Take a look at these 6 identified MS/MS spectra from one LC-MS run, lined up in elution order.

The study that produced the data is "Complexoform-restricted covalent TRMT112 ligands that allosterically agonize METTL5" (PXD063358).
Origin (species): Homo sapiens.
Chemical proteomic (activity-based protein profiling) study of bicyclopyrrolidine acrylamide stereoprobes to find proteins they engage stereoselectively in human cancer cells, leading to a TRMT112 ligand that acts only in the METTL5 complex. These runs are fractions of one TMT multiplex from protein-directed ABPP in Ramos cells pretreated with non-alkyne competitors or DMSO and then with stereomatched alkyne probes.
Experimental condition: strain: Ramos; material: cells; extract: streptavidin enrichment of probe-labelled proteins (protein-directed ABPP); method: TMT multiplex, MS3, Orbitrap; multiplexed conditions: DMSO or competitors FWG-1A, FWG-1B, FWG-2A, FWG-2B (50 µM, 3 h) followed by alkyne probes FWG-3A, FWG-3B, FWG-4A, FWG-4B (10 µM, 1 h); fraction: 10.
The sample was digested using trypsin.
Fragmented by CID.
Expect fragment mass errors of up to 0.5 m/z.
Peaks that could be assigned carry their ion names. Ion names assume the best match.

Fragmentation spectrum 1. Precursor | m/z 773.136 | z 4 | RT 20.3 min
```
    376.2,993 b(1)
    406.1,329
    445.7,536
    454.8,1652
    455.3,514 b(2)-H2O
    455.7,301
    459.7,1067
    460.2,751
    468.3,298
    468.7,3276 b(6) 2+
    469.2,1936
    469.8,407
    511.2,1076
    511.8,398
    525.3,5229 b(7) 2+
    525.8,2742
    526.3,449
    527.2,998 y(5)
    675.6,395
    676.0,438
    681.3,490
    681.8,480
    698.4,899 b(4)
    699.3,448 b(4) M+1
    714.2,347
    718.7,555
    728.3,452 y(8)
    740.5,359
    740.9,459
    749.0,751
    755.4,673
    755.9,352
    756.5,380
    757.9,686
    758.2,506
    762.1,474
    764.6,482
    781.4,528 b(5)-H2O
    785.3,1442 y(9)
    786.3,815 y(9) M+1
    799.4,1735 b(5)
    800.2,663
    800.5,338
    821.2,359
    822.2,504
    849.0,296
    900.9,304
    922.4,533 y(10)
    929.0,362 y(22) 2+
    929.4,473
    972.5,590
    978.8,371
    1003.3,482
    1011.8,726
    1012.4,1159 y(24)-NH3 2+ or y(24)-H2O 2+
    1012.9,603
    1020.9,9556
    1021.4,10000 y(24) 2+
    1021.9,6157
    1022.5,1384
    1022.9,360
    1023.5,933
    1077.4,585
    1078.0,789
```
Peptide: [+304.2071]-APPQTHLPSGASSGTGSASATHGGGSPPGTR
ID confidence: confident, 99%
Mods: a TMTpro tag on the N-terminus; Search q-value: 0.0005

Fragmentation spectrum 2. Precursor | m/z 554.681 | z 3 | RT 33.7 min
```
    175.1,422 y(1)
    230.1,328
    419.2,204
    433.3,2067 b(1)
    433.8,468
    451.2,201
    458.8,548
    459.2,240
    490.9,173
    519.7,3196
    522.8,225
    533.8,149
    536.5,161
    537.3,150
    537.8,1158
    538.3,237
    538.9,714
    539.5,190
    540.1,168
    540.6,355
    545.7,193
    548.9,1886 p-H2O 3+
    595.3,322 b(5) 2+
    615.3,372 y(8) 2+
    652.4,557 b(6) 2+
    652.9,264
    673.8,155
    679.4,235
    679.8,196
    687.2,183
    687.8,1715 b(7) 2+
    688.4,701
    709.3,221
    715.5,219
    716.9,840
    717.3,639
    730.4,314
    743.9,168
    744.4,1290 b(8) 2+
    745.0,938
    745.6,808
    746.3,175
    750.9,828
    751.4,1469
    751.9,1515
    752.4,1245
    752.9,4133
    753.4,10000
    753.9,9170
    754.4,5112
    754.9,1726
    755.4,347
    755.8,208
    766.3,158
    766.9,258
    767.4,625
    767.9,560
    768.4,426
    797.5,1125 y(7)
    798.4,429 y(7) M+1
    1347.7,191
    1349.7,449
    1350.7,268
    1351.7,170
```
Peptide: [+304.2071]-QK[+304.2071]PNLNAIR
ID confidence: probable, 90%
Mods: a TMTpro tag on the N-terminus and a TMTpro tag on K2; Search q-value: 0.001

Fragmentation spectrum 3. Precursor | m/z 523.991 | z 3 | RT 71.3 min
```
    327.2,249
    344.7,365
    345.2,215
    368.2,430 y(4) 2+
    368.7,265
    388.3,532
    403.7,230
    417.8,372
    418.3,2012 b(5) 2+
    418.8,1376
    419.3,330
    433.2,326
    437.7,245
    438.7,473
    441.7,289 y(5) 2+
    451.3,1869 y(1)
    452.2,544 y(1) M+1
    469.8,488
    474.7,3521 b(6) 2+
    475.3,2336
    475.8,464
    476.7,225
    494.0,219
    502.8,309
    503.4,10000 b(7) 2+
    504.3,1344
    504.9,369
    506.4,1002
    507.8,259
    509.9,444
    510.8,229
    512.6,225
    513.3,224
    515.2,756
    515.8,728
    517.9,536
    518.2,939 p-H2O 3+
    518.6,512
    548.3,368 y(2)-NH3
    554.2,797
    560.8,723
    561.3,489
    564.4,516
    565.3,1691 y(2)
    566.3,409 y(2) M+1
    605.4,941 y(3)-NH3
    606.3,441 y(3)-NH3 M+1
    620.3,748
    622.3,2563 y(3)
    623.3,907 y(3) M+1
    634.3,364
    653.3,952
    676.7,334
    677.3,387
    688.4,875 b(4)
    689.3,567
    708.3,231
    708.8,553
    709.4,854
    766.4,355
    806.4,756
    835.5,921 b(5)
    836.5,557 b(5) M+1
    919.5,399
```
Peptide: [+304.2071]-AQAIFLGNK[+304.2071]
ID confidence: confident, 99%
Mods: a TMTpro tag on the N-terminus and a TMTpro tag on K9; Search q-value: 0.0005

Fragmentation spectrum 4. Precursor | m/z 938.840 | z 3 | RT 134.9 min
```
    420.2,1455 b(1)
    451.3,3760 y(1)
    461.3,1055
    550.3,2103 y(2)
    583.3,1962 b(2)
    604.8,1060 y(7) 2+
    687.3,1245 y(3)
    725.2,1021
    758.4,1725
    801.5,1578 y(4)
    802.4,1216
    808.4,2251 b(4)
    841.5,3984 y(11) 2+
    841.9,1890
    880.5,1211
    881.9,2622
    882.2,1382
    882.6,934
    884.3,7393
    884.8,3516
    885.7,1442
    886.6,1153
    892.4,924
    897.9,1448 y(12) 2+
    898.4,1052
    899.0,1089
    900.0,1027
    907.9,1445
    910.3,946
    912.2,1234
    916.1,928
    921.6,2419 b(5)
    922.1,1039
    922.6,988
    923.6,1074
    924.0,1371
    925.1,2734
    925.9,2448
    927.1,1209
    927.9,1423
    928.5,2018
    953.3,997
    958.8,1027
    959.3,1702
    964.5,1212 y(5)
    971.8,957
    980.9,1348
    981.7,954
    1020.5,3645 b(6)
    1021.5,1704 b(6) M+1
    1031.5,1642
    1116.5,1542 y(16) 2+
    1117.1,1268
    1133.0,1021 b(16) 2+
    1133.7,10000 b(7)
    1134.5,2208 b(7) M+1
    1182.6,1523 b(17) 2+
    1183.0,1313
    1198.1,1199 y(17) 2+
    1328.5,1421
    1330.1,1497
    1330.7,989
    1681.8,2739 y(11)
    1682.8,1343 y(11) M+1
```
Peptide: [+304.2071]-DYPQLVLPNFDMLYNHVK[+304.2071]
ID confidence: confident, 99%
Mods: a TMTpro tag on the N-terminus and a TMTpro tag on K18; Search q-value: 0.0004

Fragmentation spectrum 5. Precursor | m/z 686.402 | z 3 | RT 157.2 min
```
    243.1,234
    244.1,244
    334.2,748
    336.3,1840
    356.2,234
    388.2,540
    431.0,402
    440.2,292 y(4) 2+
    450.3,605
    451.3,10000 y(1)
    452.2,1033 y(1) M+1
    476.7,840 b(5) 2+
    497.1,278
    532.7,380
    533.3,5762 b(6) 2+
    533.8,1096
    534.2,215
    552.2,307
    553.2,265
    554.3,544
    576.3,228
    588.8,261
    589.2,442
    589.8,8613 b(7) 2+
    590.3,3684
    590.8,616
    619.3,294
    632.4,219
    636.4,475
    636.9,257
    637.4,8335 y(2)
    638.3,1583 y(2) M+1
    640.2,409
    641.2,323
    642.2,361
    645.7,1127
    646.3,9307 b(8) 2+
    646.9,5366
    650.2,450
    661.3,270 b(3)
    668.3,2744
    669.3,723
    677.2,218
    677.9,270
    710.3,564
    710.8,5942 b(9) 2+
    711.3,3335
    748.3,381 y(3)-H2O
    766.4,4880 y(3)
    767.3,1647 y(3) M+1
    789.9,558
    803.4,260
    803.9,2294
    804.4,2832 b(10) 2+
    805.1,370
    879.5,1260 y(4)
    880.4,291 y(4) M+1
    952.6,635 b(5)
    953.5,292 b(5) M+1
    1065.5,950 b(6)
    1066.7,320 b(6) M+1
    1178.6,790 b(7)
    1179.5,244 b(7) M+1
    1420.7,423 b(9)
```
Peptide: [+304.2071]-ENIYQLLIEWK[+304.2071]
ID confidence: confident, 99%
Mods: a TMTpro tag on the N-terminus and a TMTpro tag on K11; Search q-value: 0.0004

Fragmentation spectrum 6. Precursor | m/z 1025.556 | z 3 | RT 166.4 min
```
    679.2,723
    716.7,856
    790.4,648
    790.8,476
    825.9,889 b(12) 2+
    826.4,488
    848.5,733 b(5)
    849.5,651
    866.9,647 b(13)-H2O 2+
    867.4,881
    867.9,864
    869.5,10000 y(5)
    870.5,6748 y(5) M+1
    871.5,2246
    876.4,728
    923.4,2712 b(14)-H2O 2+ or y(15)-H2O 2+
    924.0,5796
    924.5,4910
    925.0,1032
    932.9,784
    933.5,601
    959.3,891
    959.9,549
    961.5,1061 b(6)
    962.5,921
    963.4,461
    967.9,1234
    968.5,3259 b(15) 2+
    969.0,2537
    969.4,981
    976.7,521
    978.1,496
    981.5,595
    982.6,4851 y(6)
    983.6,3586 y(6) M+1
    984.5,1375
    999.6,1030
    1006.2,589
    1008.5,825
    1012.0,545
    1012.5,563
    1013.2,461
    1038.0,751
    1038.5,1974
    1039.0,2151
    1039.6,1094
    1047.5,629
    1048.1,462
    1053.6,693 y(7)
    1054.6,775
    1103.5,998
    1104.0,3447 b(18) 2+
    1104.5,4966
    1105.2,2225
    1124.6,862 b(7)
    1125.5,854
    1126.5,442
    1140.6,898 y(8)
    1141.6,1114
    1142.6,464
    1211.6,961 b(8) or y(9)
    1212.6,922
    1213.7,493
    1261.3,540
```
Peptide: [+304.2071]-TEEAIIYSYGFATIASAIPAYSK[+304.2071]
ID confidence: probable, 90%
Mods: a TMTpro tag on the N-terminus and a TMTpro tag on K23; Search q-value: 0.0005